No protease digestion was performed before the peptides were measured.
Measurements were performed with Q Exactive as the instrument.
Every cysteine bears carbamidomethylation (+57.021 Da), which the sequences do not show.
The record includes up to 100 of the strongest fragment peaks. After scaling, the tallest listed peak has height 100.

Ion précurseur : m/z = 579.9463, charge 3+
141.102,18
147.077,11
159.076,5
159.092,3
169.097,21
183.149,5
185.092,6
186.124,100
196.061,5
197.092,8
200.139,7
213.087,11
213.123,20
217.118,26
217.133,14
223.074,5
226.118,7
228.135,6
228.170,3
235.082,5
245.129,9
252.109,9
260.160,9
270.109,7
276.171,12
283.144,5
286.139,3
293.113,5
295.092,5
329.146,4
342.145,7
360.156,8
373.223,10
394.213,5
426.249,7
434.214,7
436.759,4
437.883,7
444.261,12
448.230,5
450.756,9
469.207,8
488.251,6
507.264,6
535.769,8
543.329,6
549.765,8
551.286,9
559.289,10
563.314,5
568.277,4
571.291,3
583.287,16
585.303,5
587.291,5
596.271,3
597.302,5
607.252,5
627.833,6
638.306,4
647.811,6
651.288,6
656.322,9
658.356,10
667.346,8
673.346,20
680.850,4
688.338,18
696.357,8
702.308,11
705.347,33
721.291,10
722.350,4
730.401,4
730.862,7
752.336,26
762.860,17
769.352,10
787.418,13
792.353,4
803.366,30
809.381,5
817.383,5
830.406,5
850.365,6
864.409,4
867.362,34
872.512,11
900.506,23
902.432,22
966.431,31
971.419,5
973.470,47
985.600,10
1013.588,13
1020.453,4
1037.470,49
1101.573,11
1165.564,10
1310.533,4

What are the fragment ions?
- a2, 186.124
- y10, 1037.470
- y10-CH4SO, 973.470
- y8, 867.362
- y13²⁺, 705.347
- y9, 966.431
- y8-CH4SO, 803.366
- y7, 752.336
- y9-CH4SO, 902.432
- y13-CH4SO²⁺, 673.346
- y7-CH4SO, 688.338
- y14²⁺, 762.860
- y11²⁺, 583.287
- internal PFKA, 444.261
- y11-CH4SO, 1101.573
- internal PFKAVD, 658.356
- y11, 1165.564
- internal PFK, 373.223
- y11-CH4SO²⁺, 551.286
- b2-NH3, 197.092
- internal DPF, 360.156
- y14-CH4SO²⁺, 730.862
- internal PFKAV, 543.329
- internal DPFK, 488.251
- y6, 651.288
- y12-H2O²⁺, 647.811
- y2-CH4SO, 159.076
- y2, 223.074
- y6-CH4SO, 587.291
- b3, 329.146
- internal AVD, 286.139

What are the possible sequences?
NVDPFKAVDTNRASM(ox)G
Probability: 99%

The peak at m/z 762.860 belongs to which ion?
m/z 762.860 is assigned as y14²⁺, that is, the last 14 residues (DPFKAVDTNRASMG), charge 2+.